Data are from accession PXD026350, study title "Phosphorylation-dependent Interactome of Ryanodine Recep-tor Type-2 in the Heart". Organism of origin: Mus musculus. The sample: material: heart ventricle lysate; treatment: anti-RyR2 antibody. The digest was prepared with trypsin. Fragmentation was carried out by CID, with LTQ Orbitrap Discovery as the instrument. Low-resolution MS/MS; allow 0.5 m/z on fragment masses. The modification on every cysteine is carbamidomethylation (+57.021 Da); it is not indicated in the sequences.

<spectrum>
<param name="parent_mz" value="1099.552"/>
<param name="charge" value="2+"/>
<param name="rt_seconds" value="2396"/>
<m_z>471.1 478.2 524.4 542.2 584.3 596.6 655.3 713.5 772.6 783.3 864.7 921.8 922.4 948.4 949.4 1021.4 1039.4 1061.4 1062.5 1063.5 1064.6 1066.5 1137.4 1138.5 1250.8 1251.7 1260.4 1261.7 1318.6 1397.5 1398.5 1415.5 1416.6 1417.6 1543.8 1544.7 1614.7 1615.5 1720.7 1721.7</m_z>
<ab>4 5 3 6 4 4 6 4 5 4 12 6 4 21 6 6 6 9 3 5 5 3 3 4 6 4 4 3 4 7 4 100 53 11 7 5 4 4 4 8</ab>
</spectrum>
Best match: LIEDLAKPGAELPEEDEAMK
ID confidence: 0.99
Alternatives: n/a
Elemental formula: C95H156N22O35S
Calculated monoisotopic mass: 2197.0824 Da
Protein: Ryanodine receptor 2 (Ryr2, E9Q401)
Residues: 3639-3658
Protein's organism: Mus musculus
Precursor neutral mass: 2197.089 Da
Peak labels: 1415.5: y13 | 1416.6: y13 iso1 | 948.4: y8 | 864.7: y16(2+) | 1061.4: y9 | 1543.8: y14 | 1397.5: y13-H2O | 949.4: y8 iso1 | 1250.8: b12 | 921.8: y17(2+) | 655.3: b6 | 1544.7: y14 iso1 | 478.2: y4 | 1251.7: b12 iso1 | 1614.7: y15 | 1398.5: y13-H2O iso1 | 471.1: b4 | 1615.5: y15 iso1 | 1720.7: b16 | 1318.6: y12 | 584.3: b5 | 783.3: b7 | 1137.4: b11 | 1062.5: y9 iso1